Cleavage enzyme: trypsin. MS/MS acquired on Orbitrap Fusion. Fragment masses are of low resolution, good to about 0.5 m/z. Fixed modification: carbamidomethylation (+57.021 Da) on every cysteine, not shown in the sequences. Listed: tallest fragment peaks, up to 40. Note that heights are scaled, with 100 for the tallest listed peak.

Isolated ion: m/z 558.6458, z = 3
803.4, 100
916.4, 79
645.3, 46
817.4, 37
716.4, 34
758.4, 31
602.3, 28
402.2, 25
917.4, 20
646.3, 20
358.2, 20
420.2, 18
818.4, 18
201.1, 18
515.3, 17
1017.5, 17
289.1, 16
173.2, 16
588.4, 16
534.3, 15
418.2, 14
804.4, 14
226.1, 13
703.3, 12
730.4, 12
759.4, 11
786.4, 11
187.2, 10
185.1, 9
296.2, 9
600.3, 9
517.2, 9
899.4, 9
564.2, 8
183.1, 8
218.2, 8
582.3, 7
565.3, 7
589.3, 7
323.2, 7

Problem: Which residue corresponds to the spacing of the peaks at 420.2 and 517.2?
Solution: The spacing of 97.0 matches proline (P), whose residue mass is 97.1.

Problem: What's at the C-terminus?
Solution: The residue is lysine (K).

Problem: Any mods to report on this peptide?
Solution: No, there is none to report.

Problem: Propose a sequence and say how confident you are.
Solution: KYGAPQIVNDGITVAK
Est. probability: 0.99
Also possible: none found

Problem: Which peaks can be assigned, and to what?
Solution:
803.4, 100 ?
916.4, 79 y9
645.3, 46 b6
817.4, 37 y8
716.4, 34 ?
758.4, 31 b7
602.3, 28 ?
402.2, 25 b4-H2O
917.4, 20 y9 13C
646.3, 20 b6 13C
358.2, 20 ?
420.2, 18 b4
818.4, 18 y8 13C
201.1, 18 y2-NH3
515.3, 17 y10²⁺
1017.5, 17 ?
289.1, 16 ?
173.2, 16 ?
588.4, 16 y6
534.3, 15 ?
418.2, 14 y4
804.4, 14 ?
226.1, 13 ?
703.3, 12 y7
730.4, 12 a7
759.4, 11 b7 13C
786.4, 11 ?
187.2, 10 ?
185.1, 9 ?
296.2, 9 ?
600.3, 9 ?
517.2, 9 b5
899.4, 9 y9-NH3
564.2, 8 ?
183.1, 8 ?
218.2, 8 y2
582.3, 7 ?
565.3, 7 ?
589.3, 7 y6 13C
323.2, 7 b6²⁺

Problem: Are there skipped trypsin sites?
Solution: Missed cleavages: 1; C-terminal to K1.